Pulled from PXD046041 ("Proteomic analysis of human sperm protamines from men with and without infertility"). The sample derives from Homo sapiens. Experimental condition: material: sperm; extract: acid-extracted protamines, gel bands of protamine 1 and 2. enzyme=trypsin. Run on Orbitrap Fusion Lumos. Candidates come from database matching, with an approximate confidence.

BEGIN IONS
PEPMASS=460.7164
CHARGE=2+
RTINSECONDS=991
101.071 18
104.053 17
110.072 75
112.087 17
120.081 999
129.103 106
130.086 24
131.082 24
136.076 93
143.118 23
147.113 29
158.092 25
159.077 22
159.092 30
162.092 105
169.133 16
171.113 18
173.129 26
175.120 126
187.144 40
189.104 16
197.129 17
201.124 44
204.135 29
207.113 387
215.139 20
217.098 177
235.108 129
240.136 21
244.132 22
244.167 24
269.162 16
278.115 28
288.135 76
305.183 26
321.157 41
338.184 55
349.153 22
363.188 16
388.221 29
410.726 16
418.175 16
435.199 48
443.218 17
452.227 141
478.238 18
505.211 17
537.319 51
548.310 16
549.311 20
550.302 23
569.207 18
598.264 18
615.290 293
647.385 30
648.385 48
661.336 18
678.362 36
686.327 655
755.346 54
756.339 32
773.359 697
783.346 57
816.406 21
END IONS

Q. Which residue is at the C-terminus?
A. Arginine, R.

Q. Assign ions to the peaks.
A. imm R-NH3 112.087, imm F 120.081, internal-SA-CO 131.082, imm Y 136.076, y1-NH3 158.092, internal-SA 159.077, y1 175.120, a2 207.113, b2-H2O 217.098, b2 235.108, internal-YN 278.115, b3-H2O 288.135, y2-NH3 321.157, y2 338.184, internal-AYN 349.153, y3-NH3 435.199, y3 452.227, y4-NH3 598.264, y4 615.290, y5 686.327, y6-H2O 755.346, y6-NH3 756.339, y6 773.359

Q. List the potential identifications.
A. FSAYNYR - 99%

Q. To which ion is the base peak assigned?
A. That's imm F at m/z 120.081, in other words the immonium ion of phenylalanine.